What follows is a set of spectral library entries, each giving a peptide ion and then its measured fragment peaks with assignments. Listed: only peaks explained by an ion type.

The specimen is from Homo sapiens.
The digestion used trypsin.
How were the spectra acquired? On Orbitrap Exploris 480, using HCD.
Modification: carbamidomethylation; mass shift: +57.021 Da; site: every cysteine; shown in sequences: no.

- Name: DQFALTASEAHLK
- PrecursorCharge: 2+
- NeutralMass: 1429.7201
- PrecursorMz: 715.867
(226.083) 13 (b2-18)
(227.067) 13 (b2-17)
(244.093) 100 (b2)
(391.162) 50 (b3)
(462.200) 26 (b4)
(684.372) 21 (y6)
(755.407) 34 (y7)
(856.454) 79 (y8)
(969.541) 57 (y9)
(1040.577) 45 (y10)
END
Est. probability: 0.99

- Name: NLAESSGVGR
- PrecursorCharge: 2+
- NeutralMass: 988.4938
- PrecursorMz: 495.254
(157.134) 2 (internal-LA-28)
(158.092) 1 (y1-17)
(173.092) 2 (internal-AE-28)
(175.120) 3 (y1)
(185.128) 2 (internal-LA)
(200.140) 79 (a2)
(201.088) 3 (internal-AE)
(211.108) 3 (b2-17)
(228.135) 33 (b2)
(232.141) 3 (y2)
(281.161) 2 (b3-18)
(282.145) 3 (b3-17)
(299.172) 13 (b3)
(388.231) 5 (y4)
(428.213) 1 (b4)
(475.263) 8 (y5)
(562.295) 28 (y6)
(673.328) 5 (y7-18)
(691.338) 42 (y7)
(744.366) 4 (y8-18)
(762.375) 100 (y8)
(875.453) 1 (y9)
END
Est. probability: 0.99